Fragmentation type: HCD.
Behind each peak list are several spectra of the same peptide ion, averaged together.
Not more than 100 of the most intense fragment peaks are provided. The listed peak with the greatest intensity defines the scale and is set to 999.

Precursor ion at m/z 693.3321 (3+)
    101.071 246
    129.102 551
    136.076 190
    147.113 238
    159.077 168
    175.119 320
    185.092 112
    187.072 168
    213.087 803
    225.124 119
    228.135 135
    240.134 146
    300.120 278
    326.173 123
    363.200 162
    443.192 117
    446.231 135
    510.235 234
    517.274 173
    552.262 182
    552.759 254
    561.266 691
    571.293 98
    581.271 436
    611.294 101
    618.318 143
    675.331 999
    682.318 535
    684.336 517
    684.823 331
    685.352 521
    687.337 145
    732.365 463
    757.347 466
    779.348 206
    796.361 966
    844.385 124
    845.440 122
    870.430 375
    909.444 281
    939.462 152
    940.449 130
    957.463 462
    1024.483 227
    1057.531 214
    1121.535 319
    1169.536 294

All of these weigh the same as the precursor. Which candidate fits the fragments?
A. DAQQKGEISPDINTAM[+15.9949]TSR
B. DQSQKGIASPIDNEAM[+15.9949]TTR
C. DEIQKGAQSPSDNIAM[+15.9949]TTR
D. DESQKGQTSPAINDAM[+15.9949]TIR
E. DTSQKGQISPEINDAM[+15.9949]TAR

A, peptide DAQQKGEISPDINTAM[+15.9949]TSR.

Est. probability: 99%
Assignments:
175.119  y1
363.200  y3
510.235  y4
581.271  y5
682.318  y6
796.361  y7
909.444  y8
1121.535  y10
561.266  y10++
187.072  b2
443.192  b4
757.347  b7
870.430  b8
957.463  b9
1169.536  b11
446.231  y4-CH4SO
517.274  y5-CH4SO
618.318  y6-CH4SO
732.365  y7-CH4SO
845.440  y8-CH4SO
1057.531  y10-CH4SO
552.262  y10-H2O++
552.759  y10-NH3++
939.462  b9-H2O
159.077  a2
185.092  internal SP
213.087  internal PD
228.135  internal IN
300.120  internal SPD
326.173  internal PDI
101.071  Imm-Q